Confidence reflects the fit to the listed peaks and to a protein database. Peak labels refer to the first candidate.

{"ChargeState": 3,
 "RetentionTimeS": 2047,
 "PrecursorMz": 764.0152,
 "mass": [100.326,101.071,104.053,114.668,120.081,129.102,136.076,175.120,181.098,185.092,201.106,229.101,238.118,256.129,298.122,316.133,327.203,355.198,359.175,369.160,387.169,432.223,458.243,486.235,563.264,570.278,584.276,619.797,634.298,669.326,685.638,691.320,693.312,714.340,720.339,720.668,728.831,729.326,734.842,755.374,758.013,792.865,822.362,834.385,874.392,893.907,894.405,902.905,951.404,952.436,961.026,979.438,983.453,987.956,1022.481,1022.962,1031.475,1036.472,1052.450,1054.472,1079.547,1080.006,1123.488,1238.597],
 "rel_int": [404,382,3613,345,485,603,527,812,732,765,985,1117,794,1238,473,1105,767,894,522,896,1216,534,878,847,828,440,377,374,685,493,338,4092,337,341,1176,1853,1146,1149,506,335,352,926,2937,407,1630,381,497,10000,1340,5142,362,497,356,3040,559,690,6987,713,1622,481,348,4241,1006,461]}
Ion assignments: none made
Leading candidate: unknown
Precursor neutral mass: 2289.024 Da

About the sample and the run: Organisms in this study: Cellulophaga lytica and Pseudosulfitobacter pseudonitzschiae. The sample: material: cells from agar colonies; medium: RMAR agar (1.2% agar). Enzyme used for proteolysis: trypsin. The spectra come from Orbitrap Exploris 480, and fragmentation was by HCD.